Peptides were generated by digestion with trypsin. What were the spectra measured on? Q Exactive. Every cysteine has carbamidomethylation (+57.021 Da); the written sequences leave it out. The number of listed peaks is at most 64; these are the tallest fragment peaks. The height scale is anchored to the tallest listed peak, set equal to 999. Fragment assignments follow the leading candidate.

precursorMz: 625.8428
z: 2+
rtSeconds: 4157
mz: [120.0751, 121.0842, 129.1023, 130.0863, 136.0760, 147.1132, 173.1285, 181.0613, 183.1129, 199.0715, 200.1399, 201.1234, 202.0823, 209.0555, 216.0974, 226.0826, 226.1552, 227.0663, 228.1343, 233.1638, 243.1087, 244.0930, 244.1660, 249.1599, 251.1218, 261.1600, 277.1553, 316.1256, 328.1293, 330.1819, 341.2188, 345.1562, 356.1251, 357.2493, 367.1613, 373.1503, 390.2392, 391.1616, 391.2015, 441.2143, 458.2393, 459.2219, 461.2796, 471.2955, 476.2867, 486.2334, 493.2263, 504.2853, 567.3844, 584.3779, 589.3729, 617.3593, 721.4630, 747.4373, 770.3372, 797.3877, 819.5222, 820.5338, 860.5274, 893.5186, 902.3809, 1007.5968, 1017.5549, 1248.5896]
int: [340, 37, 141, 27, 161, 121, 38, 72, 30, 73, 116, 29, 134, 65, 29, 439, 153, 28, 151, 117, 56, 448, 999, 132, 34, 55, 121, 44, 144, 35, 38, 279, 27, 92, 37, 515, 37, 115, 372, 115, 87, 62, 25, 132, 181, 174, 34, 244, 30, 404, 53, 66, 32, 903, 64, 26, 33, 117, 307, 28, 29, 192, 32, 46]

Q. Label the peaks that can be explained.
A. 147.11 [y1]; 244.17 [y2]; 357.25 [y3]; 471.30 [y4]; 584.38 [y5]; 747.44 [y6]; 860.53 [y7]; 1007.60 [y8]; 244.09 [b2]; 391.16 [b3]; 129.10 [y1-H2O]; 130.09 [y1-NH3]; 226.16 [y2-H2O]; 226.08 [b2-H2O]; 227.07 [b2-NH3]; 373.15 [b3-H2O]; 486.23 [b4-H2O]; 216.10 [a2]; 200.14 [internal-LN-CO]; 228.13 [internal-LN]; 233.16 [internal-FL-CO]; 249.16 [internal-LY-CO]; 261.16 [internal-FL]; 277.16 [internal-LY]; 341.22 [internal-LNI]; 390.24 [internal-LYL]; 391.20 [internal-YLN]; 504.29 [internal-LYLN]; 136.08 [Y immonium]

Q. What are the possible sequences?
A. {"ENFLYLNIPK": "99%"}

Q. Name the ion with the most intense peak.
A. m/z 244.1660 is assigned as y2, that is, the last 2 residues (PK), charge 1+.